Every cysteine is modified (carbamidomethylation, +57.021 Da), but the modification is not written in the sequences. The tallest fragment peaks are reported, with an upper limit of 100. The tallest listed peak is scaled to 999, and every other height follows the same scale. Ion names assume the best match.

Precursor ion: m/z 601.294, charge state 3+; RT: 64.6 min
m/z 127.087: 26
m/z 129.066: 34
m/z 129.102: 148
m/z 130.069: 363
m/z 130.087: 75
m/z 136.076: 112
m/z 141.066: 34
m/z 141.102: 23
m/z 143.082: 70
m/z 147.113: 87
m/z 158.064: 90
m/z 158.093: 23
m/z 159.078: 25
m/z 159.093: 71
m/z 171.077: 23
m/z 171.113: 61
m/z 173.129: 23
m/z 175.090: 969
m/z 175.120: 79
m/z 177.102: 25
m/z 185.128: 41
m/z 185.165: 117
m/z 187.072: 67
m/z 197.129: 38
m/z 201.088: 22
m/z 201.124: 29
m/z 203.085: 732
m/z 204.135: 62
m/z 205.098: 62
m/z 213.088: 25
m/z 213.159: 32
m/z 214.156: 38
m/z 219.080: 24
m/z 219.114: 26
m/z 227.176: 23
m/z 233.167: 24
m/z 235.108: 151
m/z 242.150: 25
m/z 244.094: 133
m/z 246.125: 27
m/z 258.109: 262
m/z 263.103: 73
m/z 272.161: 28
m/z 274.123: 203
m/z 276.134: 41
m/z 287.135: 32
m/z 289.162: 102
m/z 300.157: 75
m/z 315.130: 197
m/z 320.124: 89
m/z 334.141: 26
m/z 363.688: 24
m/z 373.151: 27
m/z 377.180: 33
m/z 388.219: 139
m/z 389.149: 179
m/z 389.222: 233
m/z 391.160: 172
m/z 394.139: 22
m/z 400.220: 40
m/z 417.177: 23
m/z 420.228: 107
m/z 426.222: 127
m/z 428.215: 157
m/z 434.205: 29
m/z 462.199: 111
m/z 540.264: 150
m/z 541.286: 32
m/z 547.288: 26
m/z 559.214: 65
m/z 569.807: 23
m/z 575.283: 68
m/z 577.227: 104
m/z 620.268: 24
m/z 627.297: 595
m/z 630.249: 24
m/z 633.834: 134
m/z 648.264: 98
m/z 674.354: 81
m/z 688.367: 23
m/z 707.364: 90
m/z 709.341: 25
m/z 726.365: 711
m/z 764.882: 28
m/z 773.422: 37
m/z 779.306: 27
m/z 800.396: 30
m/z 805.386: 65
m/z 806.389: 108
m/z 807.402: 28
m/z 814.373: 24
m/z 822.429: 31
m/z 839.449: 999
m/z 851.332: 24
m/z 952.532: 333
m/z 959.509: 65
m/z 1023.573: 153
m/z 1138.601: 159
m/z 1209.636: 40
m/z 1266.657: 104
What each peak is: 129.066 internal GA, 143.082 internal AA, 158.093 y1-NH3, 159.078 internal AD-CO, 175.090 a2, 175.120 y1, 185.128 internal AI, 185.165 internal IV-CO, 187.072 internal AD, 203.085 b2, 205.098 y4-NH3++, 213.159 internal IV, 227.176 internal II, 235.108 internal DF-CO, 244.094 internal GAD, 246.125 a3, 258.109 internal AAD, 263.103 internal DF, 274.123 b3, 276.134 internal FGA, 289.162 y3, 300.157 internal DAI, 315.130 internal GADA, 320.124 internal DFG, 334.141 internal ADF, 363.688 y7++, 389.149 b4, 391.160 internal ADFG, 420.228 y8++, 426.222 y4, 540.264 y5, 569.807 y11++, 627.297 y6, 633.834 y13++, 707.364 y14++, 709.341 y7-NH3, 726.365 y7, 764.882 y15++, 779.306 b8, 800.396 y16++, 805.386 b17-H2O++, 814.373 b17++, 822.429 y8-NH3, 839.449 y8, 952.532 y9, 1023.573 y10, 1138.601 y11, 1209.636 y12, 1266.657 y13
Call: MAADFGADAIIVSNHGGR (prob. 0.99)
PTMs: none | Intensity explained: 72% | Cleavages seen: 15 of 17 | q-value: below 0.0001 | Protein's organism: Paracoccus denitrificans | Measured neutral mass: 1800.860 Da

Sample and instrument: Species sampled: Paracoccus denitrificans PD1222. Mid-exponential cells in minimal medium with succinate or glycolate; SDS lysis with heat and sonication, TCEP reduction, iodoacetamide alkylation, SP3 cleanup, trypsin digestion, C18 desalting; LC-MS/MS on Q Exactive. Conditions of this sample: strain: PD1222; material: cells; time: mid-exponential phase; extract: SDS lysate, tryptic peptides (SP3). Protein cleavage by trypsin. Mass spectrometer used: Q Exactive.